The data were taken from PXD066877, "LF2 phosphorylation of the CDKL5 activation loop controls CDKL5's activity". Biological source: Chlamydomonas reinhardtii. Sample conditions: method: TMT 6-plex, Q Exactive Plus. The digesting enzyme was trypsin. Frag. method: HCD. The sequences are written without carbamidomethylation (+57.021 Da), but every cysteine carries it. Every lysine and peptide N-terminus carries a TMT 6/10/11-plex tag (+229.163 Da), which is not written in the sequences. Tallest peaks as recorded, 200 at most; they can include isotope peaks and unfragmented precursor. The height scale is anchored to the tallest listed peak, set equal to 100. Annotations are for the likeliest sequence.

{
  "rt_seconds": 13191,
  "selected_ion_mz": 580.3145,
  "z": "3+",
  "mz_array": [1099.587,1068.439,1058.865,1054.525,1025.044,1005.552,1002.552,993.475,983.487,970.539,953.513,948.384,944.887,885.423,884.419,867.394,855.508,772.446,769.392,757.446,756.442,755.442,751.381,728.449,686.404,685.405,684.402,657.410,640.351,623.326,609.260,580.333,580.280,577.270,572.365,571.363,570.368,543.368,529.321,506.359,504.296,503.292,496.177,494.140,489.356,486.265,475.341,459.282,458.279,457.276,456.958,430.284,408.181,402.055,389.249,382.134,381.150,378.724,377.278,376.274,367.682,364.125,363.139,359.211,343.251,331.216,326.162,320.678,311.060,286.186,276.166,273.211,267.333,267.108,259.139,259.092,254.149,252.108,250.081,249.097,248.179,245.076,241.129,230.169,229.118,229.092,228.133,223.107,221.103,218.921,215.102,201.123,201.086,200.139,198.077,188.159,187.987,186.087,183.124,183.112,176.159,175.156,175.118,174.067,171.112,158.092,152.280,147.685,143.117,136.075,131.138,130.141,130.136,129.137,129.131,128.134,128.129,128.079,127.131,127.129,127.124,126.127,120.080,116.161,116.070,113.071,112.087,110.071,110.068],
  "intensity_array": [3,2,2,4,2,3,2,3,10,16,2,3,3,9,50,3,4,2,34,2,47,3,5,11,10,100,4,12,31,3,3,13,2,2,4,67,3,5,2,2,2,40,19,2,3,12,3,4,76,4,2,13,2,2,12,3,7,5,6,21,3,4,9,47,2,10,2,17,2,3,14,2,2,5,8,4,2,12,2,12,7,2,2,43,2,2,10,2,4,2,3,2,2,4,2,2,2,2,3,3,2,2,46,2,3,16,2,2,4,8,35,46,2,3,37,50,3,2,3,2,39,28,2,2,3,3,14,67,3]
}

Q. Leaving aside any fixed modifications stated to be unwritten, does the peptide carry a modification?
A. No, none to report.

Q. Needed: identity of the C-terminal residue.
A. R, that is, arginine.

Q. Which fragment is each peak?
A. y1 +R (175.118), y2 +T (276.166), y3 +I (389.249), y4 +N (503.292), y5 +H (640.351), y5++ (320.678), y6 +E (769.392), y7 +D (884.419), y8 +V (983.487), y9 +A (1054.525), b1 +E (359.211), b2 +V (458.279), b3 +L (571.363), b4 +N (685.405), b5 +A (756.442), b6 +V (855.508), b7 +D (970.539), b8 +E (1099.587), y1-NH3 (158.092), y2-NH3 (259.139), y4-NH3 (486.265), y5-NH3 (623.326), y6-H2O (751.381), y7-NH3 (867.394), b7-NH3 (953.513), a1 (331.216), a2 (430.284), a3 (543.368), a4 (657.410), a5 (728.449), internal-AV-CO (143.117), internal-AV (171.112), internal-NA (186.087), internal-LN-CO (200.139), internal-VD (215.102), internal-LN (228.133), internal-DE (245.076), internal-EH-H2O (249.097), internal-HN (252.108), internal-EH (267.108), internal-EHN-H2O (363.139), internal-DEH-H2O (364.125), internal-EHN (381.150), internal-DEH (382.134), internal-DEHN (496.177), H immonium (110.071), R-NH3 immonium (112.087), intact tag (230.169), reporter (126.127), reporter (127.124), reporter (127.129), reporter (127.131), reporter (128.129), reporter (128.134), reporter (129.131), reporter (129.137), reporter (130.136), reporter (130.141), reporter (131.138), b2 iso1 (459.282), y4 iso1 (504.296), b3 iso1 (572.365), b4 iso1 (686.404), b5 iso1 (757.446), y7 iso1 (885.423)

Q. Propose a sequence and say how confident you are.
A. EVLNAVDEHNITR - confident

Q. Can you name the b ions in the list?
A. b1, b2, b3, b4, b5, b6, b7 and b8.

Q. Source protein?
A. Bardet-Biedl syndrome 2 protein homolog (CHLRE_06g257250v5, A0A2K3DMF6), residues 582 to 594.